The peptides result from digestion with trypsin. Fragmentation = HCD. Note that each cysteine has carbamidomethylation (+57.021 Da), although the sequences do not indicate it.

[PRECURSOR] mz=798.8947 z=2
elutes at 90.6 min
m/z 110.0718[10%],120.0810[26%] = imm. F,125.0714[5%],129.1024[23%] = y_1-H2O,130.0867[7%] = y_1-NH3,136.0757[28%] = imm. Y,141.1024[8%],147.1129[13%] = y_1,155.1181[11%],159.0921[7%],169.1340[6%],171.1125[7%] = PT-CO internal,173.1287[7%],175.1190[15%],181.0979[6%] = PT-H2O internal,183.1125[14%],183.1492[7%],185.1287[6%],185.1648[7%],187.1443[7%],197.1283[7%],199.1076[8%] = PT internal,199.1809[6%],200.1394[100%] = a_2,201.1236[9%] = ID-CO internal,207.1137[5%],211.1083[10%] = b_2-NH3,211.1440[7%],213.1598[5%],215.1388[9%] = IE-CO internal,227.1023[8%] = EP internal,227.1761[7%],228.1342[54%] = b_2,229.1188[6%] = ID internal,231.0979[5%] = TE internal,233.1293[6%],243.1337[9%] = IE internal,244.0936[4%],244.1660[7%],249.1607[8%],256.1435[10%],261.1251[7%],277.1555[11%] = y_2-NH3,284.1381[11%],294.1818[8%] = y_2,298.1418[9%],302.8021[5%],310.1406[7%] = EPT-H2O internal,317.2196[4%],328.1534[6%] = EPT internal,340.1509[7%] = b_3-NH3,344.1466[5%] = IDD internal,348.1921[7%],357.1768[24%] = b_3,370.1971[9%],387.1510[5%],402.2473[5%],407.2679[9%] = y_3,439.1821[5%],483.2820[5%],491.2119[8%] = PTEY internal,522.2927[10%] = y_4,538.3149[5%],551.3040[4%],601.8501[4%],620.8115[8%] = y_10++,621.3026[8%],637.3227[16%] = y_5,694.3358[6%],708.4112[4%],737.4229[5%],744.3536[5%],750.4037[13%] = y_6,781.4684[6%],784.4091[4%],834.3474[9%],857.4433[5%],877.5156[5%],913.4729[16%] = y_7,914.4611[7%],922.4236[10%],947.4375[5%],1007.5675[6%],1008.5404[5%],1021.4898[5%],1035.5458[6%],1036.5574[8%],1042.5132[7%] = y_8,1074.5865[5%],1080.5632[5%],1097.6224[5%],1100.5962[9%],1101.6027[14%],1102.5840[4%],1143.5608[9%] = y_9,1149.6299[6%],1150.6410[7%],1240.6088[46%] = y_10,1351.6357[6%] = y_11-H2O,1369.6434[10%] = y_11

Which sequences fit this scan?
NIEPTEYIDDLFK (confidence 0.99)

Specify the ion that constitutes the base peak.
That peak, m/z 200.1394, is a_2: the first 2 residues (NI), charge 1+, minus CO.